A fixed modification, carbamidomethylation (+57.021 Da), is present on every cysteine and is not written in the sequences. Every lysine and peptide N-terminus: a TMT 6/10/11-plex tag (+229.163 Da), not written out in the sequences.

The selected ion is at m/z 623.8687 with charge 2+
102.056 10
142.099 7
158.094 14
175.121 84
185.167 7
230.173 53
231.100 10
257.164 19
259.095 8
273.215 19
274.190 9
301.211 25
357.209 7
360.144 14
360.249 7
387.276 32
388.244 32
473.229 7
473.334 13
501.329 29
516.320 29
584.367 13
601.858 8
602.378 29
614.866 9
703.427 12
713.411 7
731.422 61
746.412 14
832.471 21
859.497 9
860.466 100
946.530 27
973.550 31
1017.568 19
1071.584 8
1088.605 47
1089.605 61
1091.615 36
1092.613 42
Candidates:
  ASITEELVR, probability 99%
Chemical formula: C51[13C]4H96N13[15N]O18
Precursor error: +7.8 ppm
Explained intensity: 75%
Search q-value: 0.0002
Source protein: YicC family protein (Dhaf_3896, B8FSC4)
Residues: 214-222
Measured neutral mass: 1245.723 Da
Fragment ions:
imm. E: 102.056
y(1)-17: 158.094
y(1): 175.121
cleaved tag: 230.173
int(TE): 231.100
y(2)-17: 257.164
int(EE): 259.095
a(1): 273.215
y(2): 274.190
b(1): 301.211
int(TEE): 360.144
a(2): 360.249
y(3): 387.276
b(2): 388.244
int(ITEE): 473.229
a(3): 473.334
b(3): 501.329
y(4): 516.320
b(4)-18: 584.367
b(4): 602.378
parent-18^2: 614.866
a(5): 703.427
b(5)-18: 713.411
b(5): 731.422
y(6): 746.412
a(6): 832.471
y(7): 859.497
b(6): 860.466
y(8): 946.530
b(7): 973.550

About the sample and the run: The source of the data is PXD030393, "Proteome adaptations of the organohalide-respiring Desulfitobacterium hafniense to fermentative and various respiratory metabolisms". The sample was prepared from Desulfitobacterium hafniense DCB-2. The sample: strain: DCB-2; material: cells; extract: OFF-Gel peptide fraction; fraction: 02. Cleaved with trypsin. Acquisition details: instrument Orbitrap Fusion Lumos, fragmentation HCD.